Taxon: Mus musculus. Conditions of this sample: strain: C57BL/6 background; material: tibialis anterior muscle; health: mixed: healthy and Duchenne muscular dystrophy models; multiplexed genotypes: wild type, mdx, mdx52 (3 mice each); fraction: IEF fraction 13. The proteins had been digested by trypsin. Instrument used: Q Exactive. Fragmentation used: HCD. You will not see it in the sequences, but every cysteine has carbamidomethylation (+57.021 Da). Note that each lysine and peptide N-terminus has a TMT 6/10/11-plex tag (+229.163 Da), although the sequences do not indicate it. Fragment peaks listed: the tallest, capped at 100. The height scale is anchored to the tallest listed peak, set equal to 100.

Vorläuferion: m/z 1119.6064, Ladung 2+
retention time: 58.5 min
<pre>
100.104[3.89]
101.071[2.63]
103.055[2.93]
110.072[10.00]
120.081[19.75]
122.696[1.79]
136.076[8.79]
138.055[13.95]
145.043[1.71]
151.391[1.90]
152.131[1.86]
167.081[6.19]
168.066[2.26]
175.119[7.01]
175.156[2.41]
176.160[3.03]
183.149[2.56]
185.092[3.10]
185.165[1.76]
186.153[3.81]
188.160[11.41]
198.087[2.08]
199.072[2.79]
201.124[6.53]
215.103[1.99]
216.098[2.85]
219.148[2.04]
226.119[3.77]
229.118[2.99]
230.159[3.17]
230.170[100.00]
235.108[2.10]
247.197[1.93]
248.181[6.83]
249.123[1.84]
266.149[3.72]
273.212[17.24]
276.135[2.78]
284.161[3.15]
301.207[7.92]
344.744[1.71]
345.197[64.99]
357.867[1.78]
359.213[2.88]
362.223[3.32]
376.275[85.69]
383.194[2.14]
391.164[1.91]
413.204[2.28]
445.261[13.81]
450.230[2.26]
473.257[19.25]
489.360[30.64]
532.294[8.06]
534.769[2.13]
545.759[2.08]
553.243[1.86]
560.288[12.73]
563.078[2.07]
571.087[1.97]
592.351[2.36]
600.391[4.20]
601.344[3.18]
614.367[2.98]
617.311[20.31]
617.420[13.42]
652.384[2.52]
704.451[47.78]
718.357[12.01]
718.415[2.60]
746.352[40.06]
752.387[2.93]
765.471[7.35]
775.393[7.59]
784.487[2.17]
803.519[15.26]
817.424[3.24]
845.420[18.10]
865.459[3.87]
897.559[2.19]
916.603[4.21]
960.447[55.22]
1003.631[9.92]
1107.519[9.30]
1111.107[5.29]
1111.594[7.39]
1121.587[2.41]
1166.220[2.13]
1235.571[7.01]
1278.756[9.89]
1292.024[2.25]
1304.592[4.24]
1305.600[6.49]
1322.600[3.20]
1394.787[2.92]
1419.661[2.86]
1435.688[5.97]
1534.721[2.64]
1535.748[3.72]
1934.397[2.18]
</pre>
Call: DQSGEVDFQSLVSQLK
Estimated confidence: 0.99
Molecular formula: C92[13C]8H162N22[15N]2O33
Monoisotopic mass: 2237.1945 Da
Precursor error: +1.7 ppm
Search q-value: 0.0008
Residues the ladder does not order: none
Identified fragments:
mz,ion
101.071,imm Q
120.081,imm F
198.087,internal-QS-H2O
201.124,internal-SL
215.103,internal-VD
216.098,internal-QS
229.118,internal-EV
230.170,tag ion
276.135,internal-FQ
345.197,b1
376.275,y1
391.164,internal-DFQ
445.261,a2
473.257,b2
489.360,y2
532.294,a3
560.288,b3
600.391,y3-NH3
617.311,b4
617.420,y3
704.451,y4
718.357,a5
746.352,b5
803.519,y5
817.424,a6
845.420,b6
916.603,y6
960.447,b7
1003.631,y7
1107.519,b8
1235.571,b9
1278.756,y9
1304.592,b10-H2O
1305.600,b10-H2O iso1
1322.600,b10
1435.688,b11